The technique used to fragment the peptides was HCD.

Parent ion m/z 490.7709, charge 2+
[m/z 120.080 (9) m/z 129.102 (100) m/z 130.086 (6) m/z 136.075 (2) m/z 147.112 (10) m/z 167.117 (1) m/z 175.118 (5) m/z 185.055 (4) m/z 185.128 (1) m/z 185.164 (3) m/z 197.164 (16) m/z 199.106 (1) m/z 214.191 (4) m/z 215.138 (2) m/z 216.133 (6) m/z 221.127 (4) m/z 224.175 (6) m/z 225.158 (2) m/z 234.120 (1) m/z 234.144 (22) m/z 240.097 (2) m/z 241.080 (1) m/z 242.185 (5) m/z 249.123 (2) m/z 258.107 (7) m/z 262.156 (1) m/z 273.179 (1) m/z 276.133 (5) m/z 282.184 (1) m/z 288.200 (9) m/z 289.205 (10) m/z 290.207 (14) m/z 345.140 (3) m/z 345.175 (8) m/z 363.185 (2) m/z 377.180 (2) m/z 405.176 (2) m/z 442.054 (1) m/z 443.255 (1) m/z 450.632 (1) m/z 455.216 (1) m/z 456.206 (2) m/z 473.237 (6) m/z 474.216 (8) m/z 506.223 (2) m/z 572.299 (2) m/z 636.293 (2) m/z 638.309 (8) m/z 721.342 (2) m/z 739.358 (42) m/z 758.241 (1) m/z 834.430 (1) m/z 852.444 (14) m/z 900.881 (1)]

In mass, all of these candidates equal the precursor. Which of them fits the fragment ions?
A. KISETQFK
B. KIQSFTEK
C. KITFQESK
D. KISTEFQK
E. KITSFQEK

KITFQESK, choice C. The number of matched b and y ions is 5 for A, 5 for B, 8 for C, 5 for D and 6 for E.

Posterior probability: 0.99
Ions assigned: 120.080 is imm(F), 129.102 is y1-H2O, 130.086 is y1-NH3, 147.112 is y1, 214.191 is a2, 215.138 is int(IT), 216.133 is y2-H2O, 221.127 is int(TF-CO), 224.175 is b2-H2O, 225.158 is b2-NH3, 234.144 is y2, 240.097 is int(QE-H2O), 242.185 is b2, 249.123 is int(TF), 258.107 is int(QE), 276.133 is int(FQ), 345.140 is int(QES), 345.175 is y3-H2O, 363.185 is y3, 377.180 is int(TFQ), 405.176 is int(FQE), 473.237 is y4-H2O, 474.216 is y4-NH3, 506.223 is int(TFQE), 638.309 is y5, 721.342 is y6-H2O, 739.358 is y6, 834.430 is b7, 852.444 is y7